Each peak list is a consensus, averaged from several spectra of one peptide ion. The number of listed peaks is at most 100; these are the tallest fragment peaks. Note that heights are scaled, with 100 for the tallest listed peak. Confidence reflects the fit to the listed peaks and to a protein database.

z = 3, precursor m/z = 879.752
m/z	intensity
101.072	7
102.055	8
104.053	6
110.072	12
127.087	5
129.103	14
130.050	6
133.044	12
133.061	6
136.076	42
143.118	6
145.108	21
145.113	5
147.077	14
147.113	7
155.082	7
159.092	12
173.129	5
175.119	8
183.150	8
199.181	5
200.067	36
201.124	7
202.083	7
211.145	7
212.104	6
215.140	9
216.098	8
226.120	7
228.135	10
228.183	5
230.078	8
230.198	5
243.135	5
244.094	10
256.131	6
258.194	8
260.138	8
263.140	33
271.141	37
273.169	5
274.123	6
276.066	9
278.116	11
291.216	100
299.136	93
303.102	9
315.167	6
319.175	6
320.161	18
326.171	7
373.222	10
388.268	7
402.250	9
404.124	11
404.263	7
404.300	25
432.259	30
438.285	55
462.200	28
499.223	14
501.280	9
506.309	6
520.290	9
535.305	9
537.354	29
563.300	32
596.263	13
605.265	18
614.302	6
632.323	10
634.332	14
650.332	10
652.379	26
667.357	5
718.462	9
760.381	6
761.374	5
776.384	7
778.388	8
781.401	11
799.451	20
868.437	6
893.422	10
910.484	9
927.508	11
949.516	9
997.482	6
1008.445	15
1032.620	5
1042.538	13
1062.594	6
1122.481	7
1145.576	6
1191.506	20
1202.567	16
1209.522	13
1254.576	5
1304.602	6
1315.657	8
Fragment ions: 101.07 [immonium Q], 104.05 [immonium M], 133.04 [immonium C(cam)], 145.11 [whole tag], 291.22 [y1+], 315.17 [int NSL], 319.18 [b2+], 404.12 [int C(+57.02)DQ], 404.26 [a3+], 432.26 [b3+], 438.29 [y2+], 535.31 [a4+], 537.35 [y3+], 563.30 [b4+], 632.32 [b5-H2O+], 650.33 [b5+], 652.38 [y4+], 760.38 [b6-H2O+], 761.37 [b6-H2O+ isotope], 778.39 [b6+], 799.45 [y5+], 893.42 [b7+], 910.48 [y6-NH3+], 927.51 [y6+], 1008.45 [b8+], 1042.54 [y7+], 1122.48 [b9+], 1191.51 [b10-H2O+], 1202.57 [y8+], 1209.52 [b10+], 1304.60 [b11-H2O+], 1315.66 [y9+]
Call: (+144.10)-SSLMSQDDNSLLC(+57.02)DQFDVFK(+144.10) (confident)
Chemical formula: C107[13C]6H177N27[15N]2O39S2
Bond coverage: 18 of 19

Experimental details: The biological source of the sample is Plasmodium falciparum. The method of fragmentation was HCD.